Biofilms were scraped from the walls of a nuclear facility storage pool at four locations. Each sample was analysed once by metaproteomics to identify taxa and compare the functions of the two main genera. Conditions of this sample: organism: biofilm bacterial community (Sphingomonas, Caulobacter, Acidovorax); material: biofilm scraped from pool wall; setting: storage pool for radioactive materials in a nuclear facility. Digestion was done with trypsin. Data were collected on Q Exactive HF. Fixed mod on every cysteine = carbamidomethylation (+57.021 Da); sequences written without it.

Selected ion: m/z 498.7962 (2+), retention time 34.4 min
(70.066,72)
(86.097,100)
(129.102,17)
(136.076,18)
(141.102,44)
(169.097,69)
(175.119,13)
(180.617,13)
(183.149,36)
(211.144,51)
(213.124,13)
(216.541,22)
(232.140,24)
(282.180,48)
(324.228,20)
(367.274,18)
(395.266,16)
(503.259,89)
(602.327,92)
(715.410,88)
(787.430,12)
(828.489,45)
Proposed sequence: APLLVAAEGR (99%)
Modifications: none
Monoisotopic mass: 995.5764 Da
Precursor mass error: +1.5 ppm
Explained intensity: 88%
Cleavages seen: 6 of 9
Fragment annotation:
(70.066,72) "immonium P"
(86.097,100) "immonium L/I"
(129.102,17) "none"
(136.076,18) "none"
(141.102,44) "a2"
(169.097,69) "b2"
(175.119,13) "y1"
(180.617,13) "none"
(183.149,36) "internal PL-CO"
(211.144,51) "internal PL"
(213.124,13) "none"
(216.541,22) "none"
(232.140,24) "y2"
(282.180,48) "b3"
(324.228,20) "internal PLL"
(367.274,18) "none"
(395.266,16) "b4"
(503.259,89) "y5"
(602.327,92) "y6"
(715.410,88) "y7"
(787.430,12) "none"
(828.489,45) "y8"